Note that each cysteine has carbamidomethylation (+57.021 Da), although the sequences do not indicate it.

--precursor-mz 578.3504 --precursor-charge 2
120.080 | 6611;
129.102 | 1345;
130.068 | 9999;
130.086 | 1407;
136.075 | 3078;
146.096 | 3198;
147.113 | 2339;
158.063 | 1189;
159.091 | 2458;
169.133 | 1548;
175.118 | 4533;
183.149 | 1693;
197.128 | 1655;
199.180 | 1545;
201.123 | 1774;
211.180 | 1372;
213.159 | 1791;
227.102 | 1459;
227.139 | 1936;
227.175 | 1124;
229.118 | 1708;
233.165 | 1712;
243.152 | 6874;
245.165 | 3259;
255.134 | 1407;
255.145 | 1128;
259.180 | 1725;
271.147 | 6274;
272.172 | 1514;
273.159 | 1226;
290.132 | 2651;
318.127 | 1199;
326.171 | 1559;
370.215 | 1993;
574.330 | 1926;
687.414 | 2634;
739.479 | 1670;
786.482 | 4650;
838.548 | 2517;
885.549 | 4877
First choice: [+26.0157]-MLVVLLQGTR (85%) or none of these (15%)
Mods: an acetaldehyde adduct on the N-terminus | Calculated monoisotopic mass: 1154.6846 Da | Error: +1.5 ppm | Bonds covered: 6 of 9 | Species: Homo sapiens | Order not fixed by the main ion series: L6-T9
Annotation:
130.068: a1
158.063: b1
175.118: y1
199.180: LL-CO internal
213.159: LV internal
227.175: LL internal
243.152: a2
271.147: b2
370.215: b3
574.330: y5
687.414: y6
786.482: y7
885.549: y8

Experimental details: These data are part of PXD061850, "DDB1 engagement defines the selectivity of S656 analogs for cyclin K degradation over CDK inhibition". This one is from Homo sapiens. Recorded for this sample: strain: OCI-AML5; material: cells. Proteins were proteolysed with trypsin. Spectra were acquired by HCD fragmentation; the instrument was Q Exactive HF.